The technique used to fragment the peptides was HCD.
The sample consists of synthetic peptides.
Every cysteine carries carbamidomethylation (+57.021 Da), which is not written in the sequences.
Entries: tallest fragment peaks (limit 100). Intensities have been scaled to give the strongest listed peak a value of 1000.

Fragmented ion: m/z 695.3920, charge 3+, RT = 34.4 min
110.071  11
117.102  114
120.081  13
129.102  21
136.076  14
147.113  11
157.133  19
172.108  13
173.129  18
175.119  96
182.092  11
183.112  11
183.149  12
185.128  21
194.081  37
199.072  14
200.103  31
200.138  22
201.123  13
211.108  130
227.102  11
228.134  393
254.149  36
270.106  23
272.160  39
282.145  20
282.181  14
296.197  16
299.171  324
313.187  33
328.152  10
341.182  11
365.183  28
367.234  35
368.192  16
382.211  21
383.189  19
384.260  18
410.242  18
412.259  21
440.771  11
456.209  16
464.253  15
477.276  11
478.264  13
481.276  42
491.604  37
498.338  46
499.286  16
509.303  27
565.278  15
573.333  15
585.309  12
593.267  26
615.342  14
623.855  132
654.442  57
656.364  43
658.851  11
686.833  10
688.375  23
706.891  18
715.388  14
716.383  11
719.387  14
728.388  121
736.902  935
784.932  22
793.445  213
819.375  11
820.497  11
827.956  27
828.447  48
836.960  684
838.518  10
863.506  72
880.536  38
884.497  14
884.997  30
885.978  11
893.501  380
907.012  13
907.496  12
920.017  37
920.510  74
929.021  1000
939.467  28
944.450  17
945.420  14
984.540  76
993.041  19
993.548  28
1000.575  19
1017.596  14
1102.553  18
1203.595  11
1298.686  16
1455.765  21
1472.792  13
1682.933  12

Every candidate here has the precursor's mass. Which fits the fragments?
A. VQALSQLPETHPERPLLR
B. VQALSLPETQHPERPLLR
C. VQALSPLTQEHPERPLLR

Candidate B: VQALSLPETQHPERPLLR.

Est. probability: 99%
Fragment annotation:
m/z 110.071: immonium H
m/z 157.133: internal AL-CO
m/z 172.108: internal QA-CO
m/z 173.129: internal LS-CO
m/z 175.119: y1
m/z 183.112: internal LS-H2O
m/z 185.128: internal AL
m/z 200.103: internal QA
m/z 200.138: a2
m/z 201.123: internal LS
m/z 211.108: b2-NH3
m/z 227.102: internal PE
m/z 228.134: b2
m/z 254.149: internal ALS-H2O
m/z 272.160: internal ALS
m/z 282.145: b3-NH3
m/z 299.171: b3
m/z 313.187: internal QAL
m/z 328.152: internal PET
m/z 384.260: y3-NH3
m/z 412.259: b4
m/z 440.771: y7++
m/z 456.209: internal PETQ
m/z 481.276: b5-H2O
m/z 498.338: y4
m/z 499.286: b5
m/z 509.303: y8++
m/z 573.333: y9++
m/z 593.267: internal PETQH
m/z 615.342: y10-NH3++
m/z 623.855: y10++
m/z 654.442: y5
m/z 688.375: y11++
m/z 728.388: y12-NH3++
m/z 736.902: y12++
m/z 784.932: y13-NH3++
m/z 793.445: y13++
m/z 827.956: y14-H2O++
m/z 828.447: y14-NH3++
m/z 836.960: y14++
m/z 863.506: y7-NH3
m/z 880.536: y7
m/z 884.497: y15-H2O++
m/z 884.997: y15-NH3++
m/z 893.501: y15++
m/z 920.017: y16-H2O++
m/z 920.510: y16-NH3++
m/z 929.021: y16++
m/z 984.540: y17-NH3++
m/z 993.041: y17++
m/z 993.548: y17++ isotope
m/z 1000.575: y8-NH3
m/z 1017.596: y8
m/z 1455.765: y12-NH3
m/z 1472.792: y12